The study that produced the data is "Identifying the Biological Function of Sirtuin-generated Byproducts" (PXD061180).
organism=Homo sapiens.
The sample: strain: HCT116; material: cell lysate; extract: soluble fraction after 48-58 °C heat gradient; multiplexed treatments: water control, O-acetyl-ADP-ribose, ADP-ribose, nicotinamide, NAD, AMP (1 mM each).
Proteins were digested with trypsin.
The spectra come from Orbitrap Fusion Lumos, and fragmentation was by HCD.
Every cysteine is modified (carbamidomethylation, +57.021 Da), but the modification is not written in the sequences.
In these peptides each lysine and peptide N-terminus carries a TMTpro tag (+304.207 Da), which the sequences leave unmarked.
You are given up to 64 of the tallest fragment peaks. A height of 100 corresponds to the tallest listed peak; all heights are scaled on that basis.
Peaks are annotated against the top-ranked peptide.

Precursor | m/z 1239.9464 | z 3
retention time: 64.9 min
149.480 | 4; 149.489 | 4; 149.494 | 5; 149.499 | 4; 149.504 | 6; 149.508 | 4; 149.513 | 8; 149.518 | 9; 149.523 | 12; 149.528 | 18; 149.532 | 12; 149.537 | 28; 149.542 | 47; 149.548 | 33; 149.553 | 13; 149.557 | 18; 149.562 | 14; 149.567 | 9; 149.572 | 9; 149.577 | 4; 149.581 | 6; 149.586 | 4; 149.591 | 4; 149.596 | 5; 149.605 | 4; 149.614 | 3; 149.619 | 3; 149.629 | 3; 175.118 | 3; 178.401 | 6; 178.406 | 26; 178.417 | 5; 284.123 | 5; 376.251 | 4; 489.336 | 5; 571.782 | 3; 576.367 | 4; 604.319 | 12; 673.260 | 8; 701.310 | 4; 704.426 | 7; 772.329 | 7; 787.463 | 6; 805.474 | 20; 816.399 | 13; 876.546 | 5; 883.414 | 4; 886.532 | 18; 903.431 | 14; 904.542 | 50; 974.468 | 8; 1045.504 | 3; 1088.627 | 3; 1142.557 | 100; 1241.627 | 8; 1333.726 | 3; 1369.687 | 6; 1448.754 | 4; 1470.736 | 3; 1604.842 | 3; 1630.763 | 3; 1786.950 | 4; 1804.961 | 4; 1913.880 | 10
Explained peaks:
175.118	y1
604.319	y5
816.399	y7
903.431	y8
974.468	y9
1045.504	y10
1142.557	y11
571.782	y11²⁺
1241.627	y12
1369.687	y14
1470.736	y15
1630.763	y16
1913.880	y19
376.251	b1
489.336	b2
576.367	b3
704.426	b4
805.474	b5
904.542	b6
1088.627	b8
1333.726	b11
1448.754	b12
1604.842	b14
1804.961	b16
787.463	b5-H2O
886.532	b6-H2O
1786.950	b16-H2O
876.546	a6
284.123	internal PAD
Likeliest peptide: ALSQTVPSSGTN(+0.98)GVSLPADCTGAVPAASPDTAAWR (prob. 0.98)
Modifications: deamidation on N12 | Error: -2.8 ppm | Share of listed intensity explained: 48% | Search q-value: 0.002 | Organism: Homo sapiens